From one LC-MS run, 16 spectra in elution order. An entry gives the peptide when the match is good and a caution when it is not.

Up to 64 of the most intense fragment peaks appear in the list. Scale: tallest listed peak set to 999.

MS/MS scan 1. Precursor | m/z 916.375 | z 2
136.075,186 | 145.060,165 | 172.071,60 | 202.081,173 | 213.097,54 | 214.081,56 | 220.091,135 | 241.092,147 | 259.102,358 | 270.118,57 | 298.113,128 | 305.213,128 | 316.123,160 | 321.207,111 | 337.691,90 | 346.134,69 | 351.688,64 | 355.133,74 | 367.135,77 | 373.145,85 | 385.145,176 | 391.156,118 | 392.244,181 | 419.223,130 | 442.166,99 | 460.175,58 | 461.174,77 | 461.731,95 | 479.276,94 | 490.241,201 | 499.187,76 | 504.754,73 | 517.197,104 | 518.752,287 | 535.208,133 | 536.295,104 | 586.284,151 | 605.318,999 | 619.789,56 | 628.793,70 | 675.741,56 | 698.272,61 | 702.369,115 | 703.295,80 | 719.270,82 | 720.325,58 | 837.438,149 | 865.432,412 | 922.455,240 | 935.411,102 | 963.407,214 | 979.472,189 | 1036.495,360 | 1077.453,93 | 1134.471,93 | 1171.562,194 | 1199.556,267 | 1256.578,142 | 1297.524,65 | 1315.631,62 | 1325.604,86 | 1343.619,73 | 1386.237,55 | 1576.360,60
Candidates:
  [+304.2071]-SSGS[+79.9663]PYGGGYGSGGGSGG	confident, 99%
Modified residues: a TMTpro tag on the N-terminus and phosphorylation on S4 | Matched intensity: 64% | Cleavages seen: 10 of 17 | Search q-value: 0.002
Fragment annotation:
y3: 220.091
y6: 391.156
y8: 535.208
y9: 698.272
b1: 392.244
b2: 479.276
b3: 536.295
b4: 703.295
b6: 963.407
b8: 1077.453
b9: 1134.471
b10: 1297.524
y3-18: 202.081
y4-18: 259.102
y5-18: 316.123
y6-18: 373.145
y7-18: 460.175
y8-18: 517.197
b4-98: 605.318
b5-98: 702.369
b6-98: 865.432
b7-98: 922.455
b8-98: 979.472
b9-98: 1036.495
b10-98: 1199.556
b11-98: 1256.578
b12-98: 1343.619
a6: 935.411
int SG: 145.060
int GGG: 172.071
Y immonium: 136.075
intact tag: 305.213

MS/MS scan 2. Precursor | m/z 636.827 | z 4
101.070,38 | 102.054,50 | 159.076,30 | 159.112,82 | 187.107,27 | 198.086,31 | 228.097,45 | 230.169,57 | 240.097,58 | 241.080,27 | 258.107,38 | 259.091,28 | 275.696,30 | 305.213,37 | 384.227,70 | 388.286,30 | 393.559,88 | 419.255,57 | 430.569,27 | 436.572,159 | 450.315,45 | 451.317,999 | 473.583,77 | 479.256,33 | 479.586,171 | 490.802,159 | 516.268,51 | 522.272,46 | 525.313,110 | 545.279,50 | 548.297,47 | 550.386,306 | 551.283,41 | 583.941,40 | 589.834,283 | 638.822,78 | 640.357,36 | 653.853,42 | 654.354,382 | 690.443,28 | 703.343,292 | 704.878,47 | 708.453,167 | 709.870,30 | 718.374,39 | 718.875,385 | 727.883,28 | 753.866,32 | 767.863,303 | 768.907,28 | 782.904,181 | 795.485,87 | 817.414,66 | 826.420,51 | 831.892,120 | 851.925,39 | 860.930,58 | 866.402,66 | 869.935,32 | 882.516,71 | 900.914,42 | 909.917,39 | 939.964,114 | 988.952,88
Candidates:
  [+304.2071]-NEK[+304.2071]S[+79.9663]EEEQSSASVK[+304.2071]	confident, 99%
Modified residues: a TMTpro tag on the N-terminus, a TMTpro tag on K3, phosphorylation on S4 and a TMTpro tag on K14 | Matched intensity: 74% | Cleavages seen: 11 of 13 | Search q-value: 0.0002
Fragment annotation:
y1: 451.317
y2: 550.386
y2^2: 275.696
y4: 708.453
y5: 795.485
y6: 882.516
b1: 419.255
b2: 548.297
b3^2: 490.802
b5^2: 638.822
b6^2: 703.343
b7^2: 767.863
b8^2: 831.892
y4-18: 690.443
b4-98^2: 525.313
b5-98^2: 589.834
b6-98^2: 654.354
b7-98^2: 718.875
b8-98^2: 782.904
b9-98^2: 826.420
b9-18^2: 866.402
b10-98^2: 869.935
b10-18^2: 909.917
b12-18^2: 988.952
int SA: 159.076
int SV-28: 159.112
int SV: 187.107
int EQ-18: 240.097
int EE-18: 241.080
int EQ: 258.107
int EE: 259.091
Q immonium: 101.070
E immonium: 102.054
intact tag: 305.213

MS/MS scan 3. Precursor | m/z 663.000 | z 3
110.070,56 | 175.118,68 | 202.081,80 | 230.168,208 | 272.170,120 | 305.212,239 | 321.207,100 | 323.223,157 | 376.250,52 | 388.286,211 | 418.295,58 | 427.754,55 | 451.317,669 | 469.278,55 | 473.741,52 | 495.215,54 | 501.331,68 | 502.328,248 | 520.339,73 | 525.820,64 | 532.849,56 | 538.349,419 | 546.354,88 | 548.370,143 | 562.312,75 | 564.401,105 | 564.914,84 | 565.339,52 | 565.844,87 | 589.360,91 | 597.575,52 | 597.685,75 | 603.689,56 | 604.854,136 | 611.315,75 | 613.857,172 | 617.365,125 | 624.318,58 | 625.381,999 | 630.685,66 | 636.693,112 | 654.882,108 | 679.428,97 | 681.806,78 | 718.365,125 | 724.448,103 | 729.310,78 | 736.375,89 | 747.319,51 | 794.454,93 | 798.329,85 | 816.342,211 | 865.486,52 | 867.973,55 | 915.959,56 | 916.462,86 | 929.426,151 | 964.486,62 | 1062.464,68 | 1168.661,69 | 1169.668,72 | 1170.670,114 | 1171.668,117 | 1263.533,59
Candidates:
  [+304.2071]-SS[+79.9663]TSSIDSNVSSK[+304.2071]	tentative, 55%
  [+304.2071]-S[+79.9663]STSSIDSNVSSK[+304.2071]	doubtful, 25%
  [+304.2071]-SST[+79.9663]SSIDSNVSSK[+304.2071]	doubtful, 10%
Too few site-determining ions to place the modification firmly.
Fragment annotation, taking the likeliest candidate:
y1: 451.317
y2: 538.349
y3: 625.381
y4: 724.448
b4: 747.319
b7: 1062.464
b9: 1263.533
y2-18: 520.339
b3-98: 562.312
b4-18: 729.310
b5-98: 736.375
b5-18: 816.342
b6-18: 929.426
b7-98: 964.486
intact tag: 305.212

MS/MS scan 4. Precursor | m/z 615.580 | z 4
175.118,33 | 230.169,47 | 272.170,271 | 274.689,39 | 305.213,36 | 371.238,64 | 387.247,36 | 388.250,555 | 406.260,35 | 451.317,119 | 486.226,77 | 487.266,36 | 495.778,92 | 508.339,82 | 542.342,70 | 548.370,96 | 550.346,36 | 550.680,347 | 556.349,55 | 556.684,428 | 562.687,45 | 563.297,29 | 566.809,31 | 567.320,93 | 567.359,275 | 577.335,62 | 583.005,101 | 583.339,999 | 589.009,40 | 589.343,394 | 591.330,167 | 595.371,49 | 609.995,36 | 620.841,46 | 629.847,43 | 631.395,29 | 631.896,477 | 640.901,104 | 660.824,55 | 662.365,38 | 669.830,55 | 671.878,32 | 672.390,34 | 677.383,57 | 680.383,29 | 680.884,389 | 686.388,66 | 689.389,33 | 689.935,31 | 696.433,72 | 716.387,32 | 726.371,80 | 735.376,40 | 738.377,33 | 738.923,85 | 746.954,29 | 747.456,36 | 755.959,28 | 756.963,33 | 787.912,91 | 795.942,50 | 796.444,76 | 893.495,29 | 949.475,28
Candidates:
  [+304.2071]-K[+304.2071]YSDS[+79.9663]SLPPSNSGK[+304.2071]	doubtful, 30%
  [+304.2071]-K[+304.2071]YSDSS[+79.9663]LPPSNSGK[+304.2071]	doubtful, 15%
  [+304.2071]-K[+304.2071]YS[+79.9663]DSSLPPSNSGK[+304.2071]	doubtful, 15%
  something else	tentative, 40%
Too few site-determining ions to place the modification firmly.
Fragment annotation, taking the likeliest candidate:
y1: 451.317
y2: 508.339
y3: 595.371
y5: 796.444
y6: 893.495
y7^2: 495.778
b7^2: 735.376
y7-17^2: 487.266
b6-98^2: 629.847
b6-18^2: 669.830
b7-98^2: 686.388
b7-18^2: 726.371
intact tag: 305.213

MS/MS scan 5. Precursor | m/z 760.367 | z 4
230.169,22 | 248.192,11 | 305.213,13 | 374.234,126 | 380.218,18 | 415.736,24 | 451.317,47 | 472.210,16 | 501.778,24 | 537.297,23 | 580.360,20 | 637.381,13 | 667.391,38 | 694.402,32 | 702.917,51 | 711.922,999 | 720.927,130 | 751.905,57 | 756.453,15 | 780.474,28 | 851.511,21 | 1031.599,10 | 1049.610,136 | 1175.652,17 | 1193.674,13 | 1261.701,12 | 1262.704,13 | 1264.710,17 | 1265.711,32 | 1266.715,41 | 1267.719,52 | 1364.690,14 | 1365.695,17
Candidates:
  [+304.2071]-ATAAAS[+79.9663]AATAASAASGSPGSGEGSAGGEK[+304.2071]	doubtful, 35%
  [+304.2071]-AT[+79.9663]AAASAATAASAASGSPGSGEGSAGGEK[+304.2071]	doubtful, 20%
  something else	tentative, 45%
Too few site-determining ions to place the modification firmly.
Fragment annotation, taking the likeliest candidate:
y1: 451.317
y2: 580.360
y3: 637.381
y4: 694.402
intact tag: 305.213

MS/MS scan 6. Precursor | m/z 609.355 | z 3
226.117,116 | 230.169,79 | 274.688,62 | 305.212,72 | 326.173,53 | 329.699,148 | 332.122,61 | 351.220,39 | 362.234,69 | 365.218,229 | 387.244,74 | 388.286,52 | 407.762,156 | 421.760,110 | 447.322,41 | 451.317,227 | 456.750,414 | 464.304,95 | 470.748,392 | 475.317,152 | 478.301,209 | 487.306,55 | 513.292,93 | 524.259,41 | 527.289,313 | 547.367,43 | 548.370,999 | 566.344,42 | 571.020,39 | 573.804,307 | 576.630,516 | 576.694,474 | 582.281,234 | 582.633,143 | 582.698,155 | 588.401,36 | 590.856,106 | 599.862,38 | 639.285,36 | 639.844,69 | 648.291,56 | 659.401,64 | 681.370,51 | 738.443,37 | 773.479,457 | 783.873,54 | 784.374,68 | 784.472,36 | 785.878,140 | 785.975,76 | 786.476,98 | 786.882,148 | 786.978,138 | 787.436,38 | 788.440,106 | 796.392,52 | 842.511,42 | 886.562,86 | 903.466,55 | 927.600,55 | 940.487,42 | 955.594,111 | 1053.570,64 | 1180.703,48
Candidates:
  [+304.2071]-RQS[+79.9663]AILPQPK[+304.2071]	fairly confident, 95%
Modified residues: a TMTpro tag on the N-terminus, phosphorylation on S3 and a TMTpro tag on K10 | Matched intensity: 52% | Cleavages seen: 4 of 9 | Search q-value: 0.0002
Fragment annotation:
y1: 451.317
y2: 548.370
y2^2: 274.688
y4: 773.479
y4^2: 387.244
y5: 886.562
b5: 940.487
b5^2: 470.748
b6: 1053.570
b6^2: 527.289
b8^2: 639.844
y3-17: 659.401
b3-98^2: 329.699
b4-98^2: 365.218
b5-98: 842.511
b5-98^2: 421.760
b6-98: 955.594
b6-98^2: 478.301
b8-98: 1180.703
b8-98^2: 590.856
prec-98^3: 576.694
int PQ: 226.117
intact tag: 305.212

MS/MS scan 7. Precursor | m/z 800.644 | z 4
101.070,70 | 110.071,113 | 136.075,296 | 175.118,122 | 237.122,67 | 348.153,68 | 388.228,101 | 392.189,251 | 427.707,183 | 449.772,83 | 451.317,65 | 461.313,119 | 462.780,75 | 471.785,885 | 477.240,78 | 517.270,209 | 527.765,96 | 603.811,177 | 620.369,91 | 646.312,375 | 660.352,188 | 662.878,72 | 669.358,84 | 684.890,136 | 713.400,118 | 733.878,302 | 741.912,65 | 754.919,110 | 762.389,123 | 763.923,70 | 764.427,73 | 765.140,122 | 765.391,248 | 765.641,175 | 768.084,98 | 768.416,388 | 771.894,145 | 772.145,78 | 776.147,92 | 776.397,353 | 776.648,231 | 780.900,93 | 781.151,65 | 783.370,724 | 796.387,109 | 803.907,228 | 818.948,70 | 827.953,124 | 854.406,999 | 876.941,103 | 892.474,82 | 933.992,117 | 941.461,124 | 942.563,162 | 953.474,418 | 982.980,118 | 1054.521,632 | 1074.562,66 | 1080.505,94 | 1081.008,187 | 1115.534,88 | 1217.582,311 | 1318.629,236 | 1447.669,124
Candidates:
  [+304.2071]-RPLTTS[+79.9663]PSLEGTQETYTVAHEENVR	leaning, 80%
  [+304.2071]-RPLTT[+79.9663]SPSLEGTQETYTVAHEENVR	doubtful, 10%
  [+304.2071]-RPLT[+79.9663]TSPSLEGTQETYTVAHEENVR	doubtful, 5%
Too few site-determining ions to place the modification firmly.
Fragment annotation, taking the likeliest candidate:
y1: 175.118
y3: 388.228
y4: 517.270
y5: 646.312
y6: 783.370
y6^2: 392.189
y7: 854.406
y7^2: 427.707
y8: 953.474
y8^2: 477.240
y9: 1054.521
y9^2: 527.765
y10: 1217.582
y11: 1318.629
y12: 1447.669
y19^2: 1080.505
b1: 461.313
b9^2: 669.358
b10^2: 733.878
b11^2: 762.389
b13^2: 876.941
b14^2: 941.461
b6-98: 942.563
b6-98^2: 471.785
b8-18^2: 603.811
b9-98^2: 620.369
b9-18^2: 660.352
b10-98^2: 684.890
b11-98^2: 713.400
b12-98^2: 763.923
b12-18^2: 803.907
b13-98^2: 827.953
b14-98^2: 892.474
b15-18^2: 982.980
b17-17^2: 1115.534
prec-98^4: 776.147
prec-17^4: 796.387
Q immonium: 101.070
H immonium: 110.071
Y immonium: 136.075
b12-98^2 M+1: 764.427
y19^2 M+1: 1081.008

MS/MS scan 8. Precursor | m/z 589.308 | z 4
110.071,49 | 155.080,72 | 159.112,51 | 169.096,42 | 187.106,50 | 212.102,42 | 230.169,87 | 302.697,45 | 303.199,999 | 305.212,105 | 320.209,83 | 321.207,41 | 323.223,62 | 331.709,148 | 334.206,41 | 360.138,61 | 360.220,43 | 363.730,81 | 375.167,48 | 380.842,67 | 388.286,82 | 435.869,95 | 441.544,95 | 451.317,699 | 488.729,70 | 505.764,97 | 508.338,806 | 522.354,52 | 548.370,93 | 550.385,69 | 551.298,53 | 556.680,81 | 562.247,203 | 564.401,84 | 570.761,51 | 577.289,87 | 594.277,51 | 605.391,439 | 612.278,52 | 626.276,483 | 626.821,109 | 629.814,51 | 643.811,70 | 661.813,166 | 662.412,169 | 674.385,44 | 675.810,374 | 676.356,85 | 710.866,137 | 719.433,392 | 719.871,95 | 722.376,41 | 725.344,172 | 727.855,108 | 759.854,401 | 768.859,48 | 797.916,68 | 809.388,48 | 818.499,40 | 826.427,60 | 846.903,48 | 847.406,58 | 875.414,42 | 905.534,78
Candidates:
  [+304.2071]-S[+79.9663]RGSFGM[+15.9949]QVVSVGGPGK[+304.2071]	fairly confident, 85%
  [+304.2071]-SRGS[+79.9663]FGM[+15.9949]QVVSVGGPGK[+304.2071]	doubtful, 15%
Too few site-determining ions to place the modification firmly.
Modified residues: a TMTpro tag on the N-terminus, phosphorylation on S1, oxidation on M7 and a TMTpro tag on K17 | Matched intensity: 76% | Cleavages seen: 11 of 16 | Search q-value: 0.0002
Fragment annotation, taking the likeliest candidate:
y1: 451.317
y2: 508.338
y3: 605.391
y3^2: 303.199
y4: 662.412
y4^2: 331.709
y5: 719.433
y5^2: 360.220
y6: 818.499
y7: 905.534
b6^2: 488.729
b7^2: 562.247
b8^2: 626.276
b9^2: 675.810
b10^2: 725.344
b11^2: 768.859
b13^2: 846.903
b14^2: 875.414
b4-98: 674.385
b8-98^2: 577.289
b9-98^2: 626.821
b10-98^2: 676.356
b11-98^2: 719.871
b11-18^2: 759.854
b12-18^2: 809.388
b13-98^2: 797.916
b14-98^2: 826.427
int GP: 155.080
int VS-28: 159.112
int VS-18: 169.096
int VS: 187.106
int GGP: 212.102
int M[+15.9949]QV: 375.167
intact tag: 305.212
b13^2 M+1: 847.406

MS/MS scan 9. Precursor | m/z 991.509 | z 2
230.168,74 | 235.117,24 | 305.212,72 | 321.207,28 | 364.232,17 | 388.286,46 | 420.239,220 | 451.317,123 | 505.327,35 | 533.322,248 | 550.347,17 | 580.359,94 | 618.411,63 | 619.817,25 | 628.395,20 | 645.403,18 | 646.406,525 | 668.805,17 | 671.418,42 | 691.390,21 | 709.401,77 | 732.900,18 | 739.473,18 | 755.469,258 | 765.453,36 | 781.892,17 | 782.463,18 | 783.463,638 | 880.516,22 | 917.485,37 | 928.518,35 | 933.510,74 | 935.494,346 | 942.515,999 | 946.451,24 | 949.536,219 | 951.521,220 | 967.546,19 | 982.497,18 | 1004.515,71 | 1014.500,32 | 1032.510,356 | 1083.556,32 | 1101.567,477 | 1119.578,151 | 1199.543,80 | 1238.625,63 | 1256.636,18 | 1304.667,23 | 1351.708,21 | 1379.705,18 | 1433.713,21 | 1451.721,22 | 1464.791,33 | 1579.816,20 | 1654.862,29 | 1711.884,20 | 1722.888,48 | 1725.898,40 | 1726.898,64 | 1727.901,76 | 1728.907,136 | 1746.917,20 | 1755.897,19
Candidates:
  [+304.2071]-DLLHPS[+79.9663]PEEEK[+304.2071]	confident, 99%
Modified residues: a TMTpro tag on the N-terminus, phosphorylation on S6 and a TMTpro tag on K11 | Matched intensity: 74% | Cleavages seen: 9 of 10 | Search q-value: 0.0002
Fragment annotation:
y1: 451.317
y2: 580.359
y3: 709.401
y5: 935.494
y7: 1199.543
y8^2: 668.805
y10^2: 781.892
b1: 420.239
b2: 533.322
b3: 646.406
b4: 783.463
b5: 880.516
y3-18: 691.390
y5-18: 917.485
y6-98: 1004.515
y7-98: 1101.567
y8-98: 1238.625
y8-98^2: 619.817
y9-98: 1351.708
y10-98: 1464.791
y10-98^2: 732.900
b3-18: 628.395
b4-18: 765.453
b6-98: 949.536
b9-98: 1304.667
b10-98: 1433.713
a2: 505.327
a3: 618.411
a4: 755.469
prec-98^2: 942.515
prec-18^2: 982.497
int HP: 235.117
int LLH: 364.232
intact tag: 305.212

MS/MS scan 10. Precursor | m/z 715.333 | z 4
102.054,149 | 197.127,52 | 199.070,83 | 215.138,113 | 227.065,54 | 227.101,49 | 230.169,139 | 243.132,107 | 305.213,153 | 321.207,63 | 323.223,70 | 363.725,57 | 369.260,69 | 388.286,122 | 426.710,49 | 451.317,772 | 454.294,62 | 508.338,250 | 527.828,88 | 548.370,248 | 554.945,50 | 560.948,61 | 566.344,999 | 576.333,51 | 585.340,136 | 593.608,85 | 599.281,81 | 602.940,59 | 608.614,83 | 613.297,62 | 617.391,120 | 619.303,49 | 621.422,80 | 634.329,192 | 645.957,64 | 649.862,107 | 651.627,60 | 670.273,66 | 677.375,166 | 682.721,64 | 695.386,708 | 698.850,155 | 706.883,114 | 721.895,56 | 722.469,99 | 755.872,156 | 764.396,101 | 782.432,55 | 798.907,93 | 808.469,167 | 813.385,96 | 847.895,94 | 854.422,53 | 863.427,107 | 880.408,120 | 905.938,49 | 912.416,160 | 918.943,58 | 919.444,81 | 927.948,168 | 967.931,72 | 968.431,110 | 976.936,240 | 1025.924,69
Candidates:
  [+304.2071]-K[+304.2071]TS[+79.9663]FDENDS[+79.9663]EELEDK[+304.2071]	leaning, 75%
  [+304.2071]-K[+304.2071]T[+79.9663]SFDENDS[+79.9663]EELEDK[+304.2071]	doubtful, 25%
Too few site-determining ions to place the modification firmly.
Fragment annotation, taking the likeliest candidate:
y1: 451.317
y2: 566.344
y3: 695.386
y4: 808.469
b1^2: 369.260
b5^2: 634.329
b6^2: 698.850
b7^2: 755.872
b8^2: 813.385
b11^2: 1025.924
y3-18: 677.375
b3-98^2: 454.294
b4-98^2: 527.828
b5-98^2: 585.340
b6-98^2: 649.862
b7-98^2: 706.883
b8-98^2: 764.396
b9-98^2: 847.895
b10-98^2: 912.416
b11-98^2: 976.936
int EL-28: 215.138
int EL: 243.132
E immonium: 102.054
intact tag: 305.213

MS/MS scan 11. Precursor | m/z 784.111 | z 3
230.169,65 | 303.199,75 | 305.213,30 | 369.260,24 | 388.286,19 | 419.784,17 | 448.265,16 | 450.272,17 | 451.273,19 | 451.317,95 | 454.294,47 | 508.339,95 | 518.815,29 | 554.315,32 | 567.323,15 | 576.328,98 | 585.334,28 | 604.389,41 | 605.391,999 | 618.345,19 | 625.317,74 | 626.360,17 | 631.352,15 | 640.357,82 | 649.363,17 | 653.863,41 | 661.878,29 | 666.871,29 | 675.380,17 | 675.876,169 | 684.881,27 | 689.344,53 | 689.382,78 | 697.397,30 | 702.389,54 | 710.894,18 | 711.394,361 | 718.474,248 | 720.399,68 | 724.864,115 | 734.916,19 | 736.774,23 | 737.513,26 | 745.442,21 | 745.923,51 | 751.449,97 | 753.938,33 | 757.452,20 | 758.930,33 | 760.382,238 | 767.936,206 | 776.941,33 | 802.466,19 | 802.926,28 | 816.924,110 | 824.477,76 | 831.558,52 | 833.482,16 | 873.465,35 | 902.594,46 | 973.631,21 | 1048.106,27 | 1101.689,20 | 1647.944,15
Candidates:
  [+304.2071]-K[+304.2071]TS[+79.9663]EDQAAILPGK[+304.2071]	fairly confident, 95%
Modified residues: a TMTpro tag on the N-terminus, a TMTpro tag on K1, phosphorylation on S3 and a TMTpro tag on K13 | Matched intensity: 77% | Cleavages seen: 10 of 12 | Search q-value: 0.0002
Fragment annotation:
y1: 451.317
y2: 508.339
y3: 605.391
y3^2: 303.199
y4: 718.474
y5: 831.558
y6: 902.594
y7: 973.631
y8: 1101.689
b1: 737.513
b1^2: 369.260
b2^2: 419.784
b5^2: 625.317
b6^2: 689.344
b7^2: 724.864
b8^2: 760.382
b9^2: 816.924
b10^2: 873.465
b3-98^2: 454.294
b4-98^2: 518.815
b5-98^2: 576.328
b6-98^2: 640.357
b7-98^2: 675.876
b8-98^2: 711.394
b9-98^2: 767.936
b10-98: 1647.944
b10-98^2: 824.477
prec-98^3: 751.449
intact tag: 305.213

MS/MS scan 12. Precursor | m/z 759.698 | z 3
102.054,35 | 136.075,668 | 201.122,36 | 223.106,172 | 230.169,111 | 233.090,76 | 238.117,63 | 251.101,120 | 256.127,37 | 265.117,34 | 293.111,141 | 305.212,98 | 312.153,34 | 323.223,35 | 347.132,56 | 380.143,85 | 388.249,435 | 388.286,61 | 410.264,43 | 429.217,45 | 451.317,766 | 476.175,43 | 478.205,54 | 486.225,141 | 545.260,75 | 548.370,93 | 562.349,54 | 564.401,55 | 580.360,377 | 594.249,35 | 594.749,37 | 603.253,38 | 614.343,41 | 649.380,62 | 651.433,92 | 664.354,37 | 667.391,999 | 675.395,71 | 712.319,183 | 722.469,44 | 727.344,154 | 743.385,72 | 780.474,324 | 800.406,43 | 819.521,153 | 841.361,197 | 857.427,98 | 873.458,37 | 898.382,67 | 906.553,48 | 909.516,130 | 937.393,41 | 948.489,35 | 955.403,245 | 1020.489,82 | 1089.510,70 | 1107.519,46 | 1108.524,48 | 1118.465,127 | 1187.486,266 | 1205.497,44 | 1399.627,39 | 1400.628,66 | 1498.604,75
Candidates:
  [+304.2071]-T[+79.9663]PEEGGYSYEISEK[+304.2071]	confident, 99%
Modified residues: a TMTpro tag on the N-terminus, phosphorylation on T1 and a TMTpro tag on K14 | Matched intensity: 73% | Cleavages seen: 12 of 13 | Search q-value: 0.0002
Fragment annotation:
y1: 451.317
y2: 580.360
y3: 667.391
y4: 780.474
y5: 909.516
b1: 486.225
b3: 712.319
b4: 841.361
b5: 898.382
b6: 955.403
b7: 1118.465
b8: 1205.497
y2-18: 562.349
y3-18: 649.380
b3-98: 614.343
b4-98: 743.385
b5-98: 800.406
b6-98: 857.427
b6-18: 937.393
b7-98: 1020.489
b8-98: 1107.519
b8-18: 1187.486
b10-98: 1399.627
int IS: 201.122
int YS-28: 223.106
int YS-18: 233.090
int YS: 251.101
int YE-28: 265.117
int YE: 293.111
int SYE: 380.143
E immonium: 102.054
Y immonium: 136.075
intact tag: 305.212
b8-98 M+1: 1108.524

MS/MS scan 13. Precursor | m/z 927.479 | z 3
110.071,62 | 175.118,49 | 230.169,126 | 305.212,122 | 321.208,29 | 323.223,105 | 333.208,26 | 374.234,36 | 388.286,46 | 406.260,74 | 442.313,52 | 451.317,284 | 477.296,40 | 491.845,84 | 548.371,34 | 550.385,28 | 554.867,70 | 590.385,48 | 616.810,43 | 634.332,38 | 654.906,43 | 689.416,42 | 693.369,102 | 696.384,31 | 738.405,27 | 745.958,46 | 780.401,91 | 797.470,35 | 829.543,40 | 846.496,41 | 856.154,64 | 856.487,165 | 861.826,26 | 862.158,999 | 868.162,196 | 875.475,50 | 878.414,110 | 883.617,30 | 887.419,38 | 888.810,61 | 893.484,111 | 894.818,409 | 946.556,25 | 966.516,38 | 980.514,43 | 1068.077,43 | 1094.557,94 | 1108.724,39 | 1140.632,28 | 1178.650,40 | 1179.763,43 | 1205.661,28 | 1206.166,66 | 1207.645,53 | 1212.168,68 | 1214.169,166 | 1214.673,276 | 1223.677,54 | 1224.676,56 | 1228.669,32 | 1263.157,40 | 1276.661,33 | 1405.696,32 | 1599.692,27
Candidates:
  [+304.2071]-TASESISNLS[+79.9663]EAGS[+79.9663]VK[+304.2071]K[+304.2071]	confident, 99%
Modified residues: a TMTpro tag on the N-terminus, phosphorylation on S10, phosphorylation on S14, a TMTpro tag on K16 and a TMTpro tag on K17 | Matched intensity: 36% | Cleavages seen: 11 of 16 | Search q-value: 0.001
Fragment annotation:
y1: 451.317
y2: 883.617
y2^2: 442.313
y3^2: 491.845
b1: 406.260
b2: 477.296
b4: 693.369
b5: 780.401
b6: 893.484
b7: 980.514
b8: 1094.557
b9: 1207.645
y5-98: 1108.724
y5-98^2: 554.867
y6-98: 1179.763
y6-98^2: 590.385
y7-98^2: 654.906
y8-98^2: 738.405
b6-18: 875.475
b10-98: 1276.661
b11-98: 1405.696
prec-98^3: 894.818
intact tag: 305.212

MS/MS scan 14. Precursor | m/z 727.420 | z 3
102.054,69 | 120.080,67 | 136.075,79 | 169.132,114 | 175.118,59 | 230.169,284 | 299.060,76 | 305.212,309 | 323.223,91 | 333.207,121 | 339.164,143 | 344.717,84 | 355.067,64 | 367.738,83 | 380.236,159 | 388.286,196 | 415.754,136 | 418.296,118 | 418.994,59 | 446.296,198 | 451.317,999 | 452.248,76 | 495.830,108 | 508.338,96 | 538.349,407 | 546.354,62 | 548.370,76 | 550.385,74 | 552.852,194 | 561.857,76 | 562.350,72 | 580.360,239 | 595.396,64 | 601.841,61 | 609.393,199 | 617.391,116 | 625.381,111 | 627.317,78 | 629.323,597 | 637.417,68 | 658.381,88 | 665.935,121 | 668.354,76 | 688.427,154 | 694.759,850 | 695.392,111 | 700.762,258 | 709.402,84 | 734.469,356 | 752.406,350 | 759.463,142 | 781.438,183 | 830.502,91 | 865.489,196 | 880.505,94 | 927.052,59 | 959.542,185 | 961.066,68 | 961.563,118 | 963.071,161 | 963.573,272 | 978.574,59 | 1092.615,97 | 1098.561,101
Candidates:
  [+304.2071]-K[+304.2071]AT[+79.9663]VNLLGDEK[+304.2071]	confident, 98%
Modified residues: a TMTpro tag on the N-terminus, a TMTpro tag on K1, phosphorylation on T3 and a TMTpro tag on K11 | Matched intensity: 42% | Cleavages seen: 7 of 10 | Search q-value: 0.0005
Fragment annotation:
y1: 451.317
y2: 580.360
y3: 695.392
y4: 752.406
y5: 865.489
y6: 978.574
y7: 1092.615
b5^2: 601.841
b6^2: 658.381
y2-18: 562.350
b3-98^2: 446.296
b4-98^2: 495.830
b5-98^2: 552.852
b6-98^2: 609.393
b7-98^2: 665.935
a3: 961.563
prec-98^3: 694.759
E immonium: 102.054
intact tag: 305.212

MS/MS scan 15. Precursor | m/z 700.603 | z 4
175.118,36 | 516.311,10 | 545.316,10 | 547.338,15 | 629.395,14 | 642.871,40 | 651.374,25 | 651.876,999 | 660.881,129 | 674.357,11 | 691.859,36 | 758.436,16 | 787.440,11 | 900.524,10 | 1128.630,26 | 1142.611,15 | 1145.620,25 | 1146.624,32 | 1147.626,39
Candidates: unidentified

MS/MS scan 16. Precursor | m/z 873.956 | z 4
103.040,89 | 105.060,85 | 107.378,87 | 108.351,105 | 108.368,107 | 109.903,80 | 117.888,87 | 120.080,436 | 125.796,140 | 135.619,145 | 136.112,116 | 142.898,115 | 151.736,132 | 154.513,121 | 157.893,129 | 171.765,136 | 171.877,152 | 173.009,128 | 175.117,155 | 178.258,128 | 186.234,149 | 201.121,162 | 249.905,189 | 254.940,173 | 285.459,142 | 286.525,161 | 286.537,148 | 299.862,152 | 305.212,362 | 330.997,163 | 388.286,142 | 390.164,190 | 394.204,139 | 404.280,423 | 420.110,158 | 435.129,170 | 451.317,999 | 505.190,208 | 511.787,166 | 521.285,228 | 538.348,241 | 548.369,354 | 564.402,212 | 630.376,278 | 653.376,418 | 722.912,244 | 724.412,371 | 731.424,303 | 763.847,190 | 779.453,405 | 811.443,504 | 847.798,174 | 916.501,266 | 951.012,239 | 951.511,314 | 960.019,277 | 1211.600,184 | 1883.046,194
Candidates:
  [+304.2071]-VLS[+79.9663]PLRSPPLLGSESPYEDFLSADSK[+304.2071]	leaning, 65%
  [+304.2071]-VLSPLRS[+79.9663]PPLLGSESPYEDFLSADSK[+304.2071]	doubtful, 20%
  something else	doubtful, 15%
Too few site-determining ions to place the modification firmly.
Fragment annotation, taking the likeliest candidate:
y1: 451.317
y2: 538.348
y3: 653.376
y4: 724.412
y5: 811.443
b1: 404.280
b10^2: 722.912
b11^2: 779.453
b19^2: 1211.600
b15-17^2: 951.012
int PYE: 390.164
int PYED: 505.190
F immonium: 120.080
intact tag: 305.212
b15-17^2 M+1: 951.511

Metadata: Sample details: fraction: 5. The proteins underwent trypsin digestion. Ion dissociation was performed by HCD.